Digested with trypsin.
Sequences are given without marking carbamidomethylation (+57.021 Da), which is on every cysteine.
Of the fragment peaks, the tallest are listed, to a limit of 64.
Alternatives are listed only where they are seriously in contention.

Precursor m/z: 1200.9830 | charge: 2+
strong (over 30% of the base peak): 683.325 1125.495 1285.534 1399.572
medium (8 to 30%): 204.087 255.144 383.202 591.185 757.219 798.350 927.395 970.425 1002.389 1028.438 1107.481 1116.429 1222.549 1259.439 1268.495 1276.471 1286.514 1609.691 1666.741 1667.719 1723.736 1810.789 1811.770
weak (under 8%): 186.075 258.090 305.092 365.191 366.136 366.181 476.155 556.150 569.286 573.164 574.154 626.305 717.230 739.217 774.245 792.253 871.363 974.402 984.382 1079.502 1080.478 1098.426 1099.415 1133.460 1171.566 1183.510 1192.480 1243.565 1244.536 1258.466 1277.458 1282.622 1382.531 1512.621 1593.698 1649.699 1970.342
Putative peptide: SGCNGDSGGPLNCPTEDGGWQVH - 0.99
Modifications: only the fixed ones; Calculated monoisotopic mass: 2399.9495 Da; Matched intensity: 77%; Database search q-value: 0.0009; Precursor neutral mass: 2399.951 Da; Termini: one end was not made by the enzyme; Order not fixed by the main ion series: S1-C3, N4-G5, P10-L11, V22-H23
Peaks accounted for:
mz,ion
255.144,y2
258.090,internal CP
305.092,b3
365.191,y3-H2O
366.181,y3-NH3
383.202,y3
476.155,b5
569.286,y4
573.164,b6-H2O
574.154,b6-NH3
591.185,b6
626.305,y5
683.325,y6
717.230,b8-H2O
774.245,b9-H2O
792.253,b9
798.350,y7
927.395,y8
974.402,a11
984.382,b11-H2O
1002.389,b11
1028.438,y9
1098.426,b12-H2O
1099.415,b12-NH3
1107.481,y10-H2O
1116.429,b12
1125.495,y10
1192.480,p-NH3++
1258.466,b13-H2O
1259.439,b13-NH3
1268.495,y11-NH3
1276.471,b13
1285.534,y11
1382.531,y12-NH3
1399.572,y12
1609.691,y14
1649.699,y15-NH3
1666.741,y15
1723.736,y16
1810.789,y17